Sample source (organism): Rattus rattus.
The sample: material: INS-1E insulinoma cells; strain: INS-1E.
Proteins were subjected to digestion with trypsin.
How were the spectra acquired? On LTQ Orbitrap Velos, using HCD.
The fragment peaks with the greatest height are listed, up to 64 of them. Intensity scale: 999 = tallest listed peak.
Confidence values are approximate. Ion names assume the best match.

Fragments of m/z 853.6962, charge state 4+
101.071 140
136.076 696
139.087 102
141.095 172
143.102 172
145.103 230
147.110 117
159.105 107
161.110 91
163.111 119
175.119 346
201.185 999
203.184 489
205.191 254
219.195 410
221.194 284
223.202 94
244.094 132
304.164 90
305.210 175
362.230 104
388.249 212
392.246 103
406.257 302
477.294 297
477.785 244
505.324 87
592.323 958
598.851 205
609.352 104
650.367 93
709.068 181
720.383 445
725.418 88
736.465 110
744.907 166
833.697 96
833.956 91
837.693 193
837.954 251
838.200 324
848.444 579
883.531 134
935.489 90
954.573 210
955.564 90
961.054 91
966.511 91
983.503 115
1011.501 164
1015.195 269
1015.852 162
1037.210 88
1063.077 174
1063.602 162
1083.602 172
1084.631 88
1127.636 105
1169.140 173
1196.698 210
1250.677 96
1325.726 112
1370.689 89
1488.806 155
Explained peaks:
- y1 +R, 175.12
- y2 +E, 304.16
- y3 +K(itraq8), 736.47
- y4 +F, 883.53
- y5 +A, 954.57
- y5^2+, 477.79
- y6 +E, 1083.60
- y7 +L, 1196.70
- y7^2+, 598.85
- y8 +E, 1325.73
- y9 +Y, 1488.81
- y9^2+, 744.91
- y10^2+ +K(itraq8), 961.05
- y12^2+ +GF, 1063.08
- y12^3+, 709.07
- y13^2+ +E, 1127.64
- b1 +(itraq8)-T, 406.26
- b2 +A, 477.29
- b3 +D, 592.32
- b4 +Q, 720.38
- b5 +Q, 848.44
- b6 +Y, 1011.50
- a6, 983.50
- p-CH4SO^4+, 837.69
- int DQ, 244.09
- int K(itraq8)YE, 725.42
- immonium Q, 101.07
- immonium Y, 136.08
- cleaved tag, 305.21
- p-CH4SO^4+ isotope, 837.95
- p-CH4SO^4+ 2nd isotope, 838.20
- y5 isotope, 955.56
First choice: (itraq8)-TADQQYM(ox)EGFK(itraq8)YELEAFK(itraq8)ER [almost certain, 99%]
Mods: an iTRAQ 8-plex tag on the N-terminus, oxidation on M7, an iTRAQ 8-plex tag on K11 and an iTRAQ 8-plex tag on K18
Formula: C132[13C]21H235N36[15N]3O46S
Calculated mass: 3410.7585 Da
Precursor error: -0.8 ppm
Explained intensity: 57%
Backbone bonds with an ion: 18 of 19
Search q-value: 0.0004
Source protein: Hsp90 co-chaperone Cdc37 (Cdc37, Q63692)
Residues: 244-263
Neutral mass: 3410.756 Da
Order not fixed by the main ion series: G9-F10